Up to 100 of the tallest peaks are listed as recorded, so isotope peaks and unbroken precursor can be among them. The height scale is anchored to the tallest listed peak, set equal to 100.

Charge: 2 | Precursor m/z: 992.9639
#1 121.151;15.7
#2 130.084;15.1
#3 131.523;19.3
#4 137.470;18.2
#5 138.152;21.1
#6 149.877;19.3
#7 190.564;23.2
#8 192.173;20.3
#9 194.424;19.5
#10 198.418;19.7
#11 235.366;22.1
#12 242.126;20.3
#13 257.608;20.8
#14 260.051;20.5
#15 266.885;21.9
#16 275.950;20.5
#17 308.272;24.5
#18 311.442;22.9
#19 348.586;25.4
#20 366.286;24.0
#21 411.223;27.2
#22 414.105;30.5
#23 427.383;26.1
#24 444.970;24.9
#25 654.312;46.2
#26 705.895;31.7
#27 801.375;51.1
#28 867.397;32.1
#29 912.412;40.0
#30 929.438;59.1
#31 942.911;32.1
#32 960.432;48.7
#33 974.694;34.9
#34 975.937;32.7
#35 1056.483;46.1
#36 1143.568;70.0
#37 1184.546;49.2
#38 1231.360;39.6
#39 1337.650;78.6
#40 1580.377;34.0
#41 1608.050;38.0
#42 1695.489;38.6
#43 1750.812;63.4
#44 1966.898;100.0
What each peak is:
mz,ion
1337.650,y12
1143.568,y10
1750.812,y17
929.438,y8
801.375,y7
1184.546,b12
654.312,y6
1056.483,b11
912.412,y8-NH3
867.397,y17-NH3(2+)
411.223,y3
130.084,y1-NH3
Suggested sequence: FSGGNNAGHTIQFGGETYK
ID confidence: 90%
Molecular formula: C87H125N25O29
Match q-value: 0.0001
Protein: Adenylosuccinate synthetase (purA, P65884)
Organism: Staphylococcus aureus
Measured neutral mass: 1983.913 Da

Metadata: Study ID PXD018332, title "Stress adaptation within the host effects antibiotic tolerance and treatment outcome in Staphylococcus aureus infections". Sample from Staphylococcus aureus. The study asks how host-mediated stress (acidic pH, neutrophils, murine abscesses) and antibiotic treatment promote antibiotic-tolerant persisters in Staphylococcus aureus. Proteomics of insoluble protein fractions was used to link protein aggregation with dormancy and regrowth. Sample details: extract: insoluble protein fraction, trypsin digest. Protease for the digest: trypsin. MS used: Q Exactive.